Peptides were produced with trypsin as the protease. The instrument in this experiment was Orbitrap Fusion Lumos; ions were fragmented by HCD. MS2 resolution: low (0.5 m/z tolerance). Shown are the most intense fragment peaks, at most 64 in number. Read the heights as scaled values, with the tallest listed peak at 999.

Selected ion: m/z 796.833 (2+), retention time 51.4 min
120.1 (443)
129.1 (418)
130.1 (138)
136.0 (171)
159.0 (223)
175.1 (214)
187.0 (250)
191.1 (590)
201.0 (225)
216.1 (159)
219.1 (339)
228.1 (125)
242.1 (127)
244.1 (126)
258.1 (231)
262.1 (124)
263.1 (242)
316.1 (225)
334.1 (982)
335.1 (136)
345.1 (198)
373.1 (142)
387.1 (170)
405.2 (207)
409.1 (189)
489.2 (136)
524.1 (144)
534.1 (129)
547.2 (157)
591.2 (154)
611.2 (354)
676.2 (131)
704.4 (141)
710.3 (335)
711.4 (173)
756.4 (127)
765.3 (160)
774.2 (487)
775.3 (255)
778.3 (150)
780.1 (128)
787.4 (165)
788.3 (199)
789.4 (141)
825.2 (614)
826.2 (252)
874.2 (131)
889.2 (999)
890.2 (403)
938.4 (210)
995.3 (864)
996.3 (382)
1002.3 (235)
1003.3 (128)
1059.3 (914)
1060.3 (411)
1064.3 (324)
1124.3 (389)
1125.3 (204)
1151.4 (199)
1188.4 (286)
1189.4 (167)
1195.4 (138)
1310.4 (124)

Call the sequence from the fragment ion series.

A neutral mass of 1591.651 Da follows from the precursor at m/z 796.833 with charge 2+.

From a start of water plus a proton (19.018), the y ions read from the C-terminal end:
y1 175.1: +156.1 = R
y2 262.1: +87.0 = S
y3 409.1: +147.0 = perhaps F, or M(+15.99)
y4 524.1: +115.0 = D
y5 611.2: +87.1 = S
y6 774.2: +163.0 = Y
y7 889.2: +115.0 = D
y8 1002.3: +113.1 = L/I
y9 1059.3: +57.0 = G
y10 1188.4: +129.1 = E
Interval from the last y ion to the full peptide (MH+): 404.3 = an unassigned stretch

b ions in order from the N-terminus, measured from a proton (1.007):
b2 219.1: +218.1 = possibly A + F, or A + M(+15.99), or M + S
b3 334.1: +115.0 = D
b4 405.2: +71.1 = A
b5 534.1: +128.9 = E
b6 591.2: +57.1 = G

Together the steps give (218.1 Da)DAEGLDYSD(147.0 Da)SR, with each open stretch written as its mass. I and L are not distinguished.

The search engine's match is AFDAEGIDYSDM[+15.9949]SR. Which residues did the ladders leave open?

218.1 = AF (calculated 218.106)
147.0 = M[+15.9949] (calculated 147.035)
Calculated mass 1591.646 Da; observed 1591.651 Da.

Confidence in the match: 0.99
Fragment annotation:
* 120.1 = Imm-F
* 136.0 = Imm-Y
* 175.1 = y1
* 191.1 = a2
* 201.0 = b2-H2O
* 219.1 = b2
* 244.1 = y2-H2O
* 262.1 = y2
* 316.1 = b3-H2O
* 334.1 = b3
* 387.1 = b4-H2O
* 405.2 = b4
* 409.1 = y3
* 524.1 = y4
* 534.1 = b5
* 591.2 = b6
* 611.2 = y5
* 774.2 = y6
* 775.3 = y6 iso1
* 889.2 = y7
* 890.2 = y7 iso1
* 1002.3 = y8
* 1003.3 = y8 iso1
* 1059.3 = y9
* 1060.3 = y9 iso1
* 1188.4 = y10
* 1189.4 = y10 iso1